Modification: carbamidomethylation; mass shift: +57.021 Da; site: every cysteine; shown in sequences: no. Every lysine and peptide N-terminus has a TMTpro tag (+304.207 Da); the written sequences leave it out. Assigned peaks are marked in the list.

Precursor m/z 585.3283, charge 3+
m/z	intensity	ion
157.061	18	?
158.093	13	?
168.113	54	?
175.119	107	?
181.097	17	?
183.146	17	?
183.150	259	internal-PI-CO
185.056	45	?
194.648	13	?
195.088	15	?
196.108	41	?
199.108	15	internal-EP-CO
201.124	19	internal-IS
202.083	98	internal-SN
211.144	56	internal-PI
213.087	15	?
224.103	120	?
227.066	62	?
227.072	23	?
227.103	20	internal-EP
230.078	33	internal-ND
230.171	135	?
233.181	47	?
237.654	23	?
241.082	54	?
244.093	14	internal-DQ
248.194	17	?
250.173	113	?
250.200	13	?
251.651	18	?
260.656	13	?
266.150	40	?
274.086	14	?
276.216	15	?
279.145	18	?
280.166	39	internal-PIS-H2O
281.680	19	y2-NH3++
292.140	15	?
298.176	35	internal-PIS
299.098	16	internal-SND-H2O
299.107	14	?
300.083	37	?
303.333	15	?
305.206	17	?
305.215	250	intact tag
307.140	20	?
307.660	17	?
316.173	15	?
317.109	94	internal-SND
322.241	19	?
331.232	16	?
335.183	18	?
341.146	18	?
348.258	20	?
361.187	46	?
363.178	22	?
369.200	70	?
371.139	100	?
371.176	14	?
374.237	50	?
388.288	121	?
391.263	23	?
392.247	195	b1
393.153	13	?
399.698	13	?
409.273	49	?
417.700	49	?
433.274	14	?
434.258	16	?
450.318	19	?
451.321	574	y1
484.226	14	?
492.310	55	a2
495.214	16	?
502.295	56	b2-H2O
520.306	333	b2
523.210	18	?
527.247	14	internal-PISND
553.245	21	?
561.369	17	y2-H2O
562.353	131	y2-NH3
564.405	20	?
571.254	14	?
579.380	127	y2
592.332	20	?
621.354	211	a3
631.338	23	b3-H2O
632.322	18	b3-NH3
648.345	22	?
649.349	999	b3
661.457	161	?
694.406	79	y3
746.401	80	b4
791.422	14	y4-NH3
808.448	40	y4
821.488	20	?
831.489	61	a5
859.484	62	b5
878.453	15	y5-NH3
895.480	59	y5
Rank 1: SQEPISNDQK
Confidence in the match: secure, 99%
Calculated monoisotopic mass: 1752.9503 Da | Error: +7.3 ppm | Source protein: Protein LYRIC (Mtdh, Q9Z1W6) | Location: 414-423 | Neutral mass: 1752.963 Da

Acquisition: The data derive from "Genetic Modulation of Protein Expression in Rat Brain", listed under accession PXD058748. Organism of origin: Rattus norvegicus. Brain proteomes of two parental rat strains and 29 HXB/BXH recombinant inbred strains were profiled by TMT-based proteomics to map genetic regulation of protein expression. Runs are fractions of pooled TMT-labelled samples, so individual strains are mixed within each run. The sample: material: whole brain. Protease used: trypsin. Instrument = Orbitrap Fusion; fragmentation = HCD.